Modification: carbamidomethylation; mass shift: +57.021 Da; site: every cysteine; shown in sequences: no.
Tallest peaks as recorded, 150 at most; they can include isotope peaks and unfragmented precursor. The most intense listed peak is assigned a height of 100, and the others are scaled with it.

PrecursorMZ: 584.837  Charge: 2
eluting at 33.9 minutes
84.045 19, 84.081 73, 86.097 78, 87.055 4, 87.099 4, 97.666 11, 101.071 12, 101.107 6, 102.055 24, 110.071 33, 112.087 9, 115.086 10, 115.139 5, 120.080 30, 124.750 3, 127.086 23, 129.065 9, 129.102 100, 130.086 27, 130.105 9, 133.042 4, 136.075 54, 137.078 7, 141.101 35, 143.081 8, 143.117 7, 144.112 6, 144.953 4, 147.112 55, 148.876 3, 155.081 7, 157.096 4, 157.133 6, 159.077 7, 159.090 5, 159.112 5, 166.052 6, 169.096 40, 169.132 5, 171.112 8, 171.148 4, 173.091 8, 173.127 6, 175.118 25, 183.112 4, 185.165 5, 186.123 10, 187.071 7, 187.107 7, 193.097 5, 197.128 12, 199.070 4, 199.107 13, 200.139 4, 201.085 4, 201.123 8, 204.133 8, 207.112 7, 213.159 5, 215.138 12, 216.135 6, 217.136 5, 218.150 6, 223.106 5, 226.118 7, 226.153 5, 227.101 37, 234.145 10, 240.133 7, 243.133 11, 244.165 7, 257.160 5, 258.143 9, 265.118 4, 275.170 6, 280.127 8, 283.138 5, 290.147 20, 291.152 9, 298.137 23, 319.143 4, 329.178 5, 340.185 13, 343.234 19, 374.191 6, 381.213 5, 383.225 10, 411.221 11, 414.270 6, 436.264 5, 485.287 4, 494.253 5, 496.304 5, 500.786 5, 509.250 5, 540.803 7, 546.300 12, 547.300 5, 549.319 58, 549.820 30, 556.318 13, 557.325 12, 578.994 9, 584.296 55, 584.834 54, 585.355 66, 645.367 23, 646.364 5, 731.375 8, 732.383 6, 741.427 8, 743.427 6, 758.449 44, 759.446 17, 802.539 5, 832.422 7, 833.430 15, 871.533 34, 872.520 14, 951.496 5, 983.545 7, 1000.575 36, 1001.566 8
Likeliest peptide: APEIIVRNEK
Confidence in the match: very strong
Modifications: none
Formula: C51H89N15O16
Calculated mass: 1167.6612 Da
Backbone bonds with an ion: 7 of 9
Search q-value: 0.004
Residues whose order the peaks leave open: R7-E9
Ions assigned: 84.045 -> immonium E-H2O, 84.081 -> immonium K-NH3, 86.097 -> immonium L/I, 87.055 -> immonium N, 87.099 -> immonium L/I isotope, 101.107 -> immonium K, 102.055 -> immonium E, 112.087 -> immonium R-NH3, 129.102 -> y_1-H2O, 130.086 -> y_1-NH3, 130.105 -> y_1-H2O isotope, 141.101 -> a_2, 147.112 -> y_1, 169.096 -> b_2, 258.143 -> y_2-H2O, 280.127 -> b_3-H2O, 298.137 -> b_3, 340.185 -> int(PEI), 383.225 -> a_4, 411.221 -> b_4, 436.264 -> y_7++, 500.786 -> y_8++, 540.803 -> y_9-NH3++, 546.300 -> y_4, 547.300 -> y_4 isotope, 549.319 -> y_9++, 549.820 -> y_9++ isotope, 584.834 -> precursor++, 645.367 -> y_5, 646.364 -> y_5 isotope, 741.427 -> y_6-NH3, 758.449 -> y_6, 759.446 -> y_6 isotope, 871.533 -> y_7, 983.545 -> y_8-NH3, 1000.575 -> y_8

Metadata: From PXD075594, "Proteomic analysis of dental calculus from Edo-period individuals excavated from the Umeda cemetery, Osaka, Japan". The sample: organism: Homo sapiens; material: dental calculus (archaeological). Digestion protease: trypsin. The instrument in this experiment was Q Exactive Plus; ions were fragmented by HCD.